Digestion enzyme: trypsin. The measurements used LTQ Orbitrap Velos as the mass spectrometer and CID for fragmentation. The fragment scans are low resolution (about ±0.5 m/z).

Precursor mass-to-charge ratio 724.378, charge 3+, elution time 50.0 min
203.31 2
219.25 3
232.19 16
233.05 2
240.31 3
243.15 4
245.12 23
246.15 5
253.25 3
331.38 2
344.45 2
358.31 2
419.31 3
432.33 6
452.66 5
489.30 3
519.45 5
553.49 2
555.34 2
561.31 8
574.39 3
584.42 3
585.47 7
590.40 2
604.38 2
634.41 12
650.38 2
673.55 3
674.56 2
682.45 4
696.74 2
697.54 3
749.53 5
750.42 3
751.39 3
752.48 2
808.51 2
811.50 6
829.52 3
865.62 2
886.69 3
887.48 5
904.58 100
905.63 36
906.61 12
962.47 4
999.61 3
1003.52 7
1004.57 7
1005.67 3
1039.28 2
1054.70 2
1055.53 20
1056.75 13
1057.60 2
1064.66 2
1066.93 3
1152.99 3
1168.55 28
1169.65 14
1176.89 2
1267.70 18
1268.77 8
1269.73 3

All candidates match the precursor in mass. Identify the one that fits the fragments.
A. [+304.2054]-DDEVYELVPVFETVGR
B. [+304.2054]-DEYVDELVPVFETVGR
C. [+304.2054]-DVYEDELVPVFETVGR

It's C: [+304.2054]-DVYEDELVPVFETVGR.

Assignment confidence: very strong
Assigned peaks: 904.58 y_8; 905.63 y_8 13C; 1168.55 b_7; 1055.53 b_6; 1267.70 b_8; 232.19 y_2; 1169.65 b_7 13C; 634.41 b_8^2+; 1268.77 b_8 13C; 561.31 y_5; 432.33 y_4; 811.50 b_4; 519.45 b_2; 887.48 y_8-NH3; 682.45 b_3; 331.38 y_3